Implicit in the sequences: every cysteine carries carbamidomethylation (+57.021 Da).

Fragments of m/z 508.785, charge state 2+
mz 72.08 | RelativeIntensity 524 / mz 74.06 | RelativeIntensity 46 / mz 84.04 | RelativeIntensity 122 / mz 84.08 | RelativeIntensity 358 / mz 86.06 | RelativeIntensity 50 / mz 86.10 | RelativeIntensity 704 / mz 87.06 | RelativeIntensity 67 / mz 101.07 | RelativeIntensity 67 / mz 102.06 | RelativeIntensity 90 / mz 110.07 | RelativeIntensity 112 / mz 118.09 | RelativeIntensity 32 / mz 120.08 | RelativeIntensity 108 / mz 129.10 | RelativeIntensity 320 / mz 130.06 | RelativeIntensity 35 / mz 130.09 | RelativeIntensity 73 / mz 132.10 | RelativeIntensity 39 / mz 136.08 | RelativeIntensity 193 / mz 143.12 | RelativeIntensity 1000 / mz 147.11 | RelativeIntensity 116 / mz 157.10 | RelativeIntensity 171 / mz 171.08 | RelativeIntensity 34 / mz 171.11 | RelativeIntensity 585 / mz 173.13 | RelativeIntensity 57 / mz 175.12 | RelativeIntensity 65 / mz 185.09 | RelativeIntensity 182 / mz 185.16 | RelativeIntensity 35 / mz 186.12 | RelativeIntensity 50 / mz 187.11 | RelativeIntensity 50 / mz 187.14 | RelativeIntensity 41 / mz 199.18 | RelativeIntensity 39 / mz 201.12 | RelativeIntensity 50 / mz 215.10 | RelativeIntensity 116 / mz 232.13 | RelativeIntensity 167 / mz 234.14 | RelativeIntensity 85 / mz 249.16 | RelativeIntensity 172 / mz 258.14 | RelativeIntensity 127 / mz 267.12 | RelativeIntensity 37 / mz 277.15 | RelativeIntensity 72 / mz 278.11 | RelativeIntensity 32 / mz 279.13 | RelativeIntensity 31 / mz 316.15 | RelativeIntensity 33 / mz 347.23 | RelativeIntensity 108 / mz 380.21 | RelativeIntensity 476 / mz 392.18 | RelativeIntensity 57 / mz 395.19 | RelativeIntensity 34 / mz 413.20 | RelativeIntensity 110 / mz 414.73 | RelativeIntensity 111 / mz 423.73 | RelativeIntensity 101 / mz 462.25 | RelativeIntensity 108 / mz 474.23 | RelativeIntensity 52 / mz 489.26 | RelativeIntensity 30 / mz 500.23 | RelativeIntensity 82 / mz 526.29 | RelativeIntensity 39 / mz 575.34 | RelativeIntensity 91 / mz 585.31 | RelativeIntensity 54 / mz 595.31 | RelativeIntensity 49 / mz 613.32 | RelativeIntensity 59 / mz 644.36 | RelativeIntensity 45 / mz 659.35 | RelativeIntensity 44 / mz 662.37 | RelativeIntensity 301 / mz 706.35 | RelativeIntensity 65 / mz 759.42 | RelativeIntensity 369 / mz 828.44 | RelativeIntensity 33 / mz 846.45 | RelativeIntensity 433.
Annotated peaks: 147.11 [y1], 234.14 [y2], 347.23 [y3], 462.25 [y4], 575.34 [y5], 662.37 [y6], 759.42 [y7], 380.21 [y7++], 846.45 [y8], 423.73 [y8++], 171.11 [b2], 258.14 [b3], 129.10 [y1-H2O], 130.09 [y1-NH3], 644.36 [y6-H2O], 828.44 [y8-H2O], 414.73 [y8-H2O++], 143.12 [a2], 157.10 [internal SP-CO], 173.13 [internal SL-CO], 185.09 [internal SP], 187.11 [internal VS], 201.12 [internal SL], 316.15 [internal SLD], 413.20 [internal PSLD], 613.32 [internal PSLDLS], 72.08 [V immonium], 84.08 [K-NH3 immonium], 86.10 [L/I immonium]
Leading candidate: AVSPSLDLSK
Confidence in the match: 0.99
PTMs: none | Elemental formula: C44H77N11O16 | Monoisotopic mass: 1015.5550 Da | Matched intensity: 74% | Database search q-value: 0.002 | Protein match: Filamin-A (FLNA, P21333) | Residues: 964-973 | Peptide ends: one end was not made by the enzyme | Stretches of unproven order: A1-V2

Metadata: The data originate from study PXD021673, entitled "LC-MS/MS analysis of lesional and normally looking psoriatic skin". The sample was prepared from Homo sapiens. Label-free proteomics of skin biopsies comparing lesional and normally looking (uninvolved) skin of plaque psoriasis patients with skin of healthy volunteers. Each patient gave a paired lesional and uninvolved biopsy; volunteers gave one biopsy each (5 per group). Differentially expressed proteins were examined for metabolic changes and estrogen-responsive proteins. Sample conditions: material: healthy skin; clinical group: healthy volunteer. Protein cleavage by trypsin. Instrument used: Q Exactive. Fragmentation used: HCD.